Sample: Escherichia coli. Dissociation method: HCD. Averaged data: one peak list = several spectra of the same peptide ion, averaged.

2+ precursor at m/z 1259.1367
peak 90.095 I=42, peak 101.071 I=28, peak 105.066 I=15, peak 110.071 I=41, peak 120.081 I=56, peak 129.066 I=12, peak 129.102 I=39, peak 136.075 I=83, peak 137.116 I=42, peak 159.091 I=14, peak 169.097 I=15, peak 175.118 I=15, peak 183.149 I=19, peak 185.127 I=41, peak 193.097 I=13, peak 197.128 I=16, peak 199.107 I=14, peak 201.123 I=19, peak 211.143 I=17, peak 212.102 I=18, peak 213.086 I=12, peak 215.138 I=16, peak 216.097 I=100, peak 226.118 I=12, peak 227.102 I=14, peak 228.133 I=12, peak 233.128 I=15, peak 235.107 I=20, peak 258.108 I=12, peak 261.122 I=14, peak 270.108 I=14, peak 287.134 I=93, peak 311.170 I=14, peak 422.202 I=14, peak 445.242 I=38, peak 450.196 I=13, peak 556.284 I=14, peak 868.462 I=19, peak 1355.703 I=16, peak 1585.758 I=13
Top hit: SQAYLGVLVDDLC[+58.0055]TLGTK[+8.0142]EPYR[+10.0083] (prob. 0.90)
Modifications: carboxymethylation on C13, a heavy SILAC label on K18 and a heavy SILAC label on R22
Backbone bonds with an ion: 6 of 21
Protein's organism: Escherichia coli
Marked peaks:
peak 90.095 I=42 (unknown), peak 101.071 I=28 (imm(Q)), peak 105.066 I=15 (unknown), peak 110.071 I=41 (unknown), peak 120.081 I=56 (unknown), peak 129.066 I=12 (unknown), peak 129.102 I=39 (unknown), peak 136.075 I=83 (imm(Y)), peak 137.116 I=42 (unknown), peak 159.091 I=14 (unknown), peak 169.097 I=15 (unknown), peak 175.118 I=15 (unknown), peak 183.149 I=19 (unknown), peak 185.127 I=41 (y1), peak 193.097 I=13 (unknown), peak 197.128 I=16 (int. TL-H2O), peak 199.107 I=14 (int. EP-CO), peak 201.123 I=19 (unknown), peak 211.143 I=17 (unknown), peak 212.102 I=18 (unknown), peak 213.086 I=12 (unknown), peak 215.138 I=16 (int. TL), peak 216.097 I=100 (b2), peak 226.118 I=12 (unknown), peak 227.102 I=14 (int. EP), peak 228.133 I=12 (unknown), peak 233.128 I=15 (int. PY-CO), peak 235.107 I=20 (int. AY), peak 258.108 I=12 (unknown), peak 261.122 I=14 (int. PY), peak 270.108 I=14 (b3-NH3), peak 287.134 I=93 (b3), peak 311.170 I=14 (unknown), peak 422.202 I=14 (a4), peak 445.242 I=38 (y3), peak 450.196 I=13 (b4), peak 556.284 I=14 (unknown), peak 868.462 I=19 (y7), peak 1355.703 I=16 (unknown), peak 1585.758 I=13 (unknown)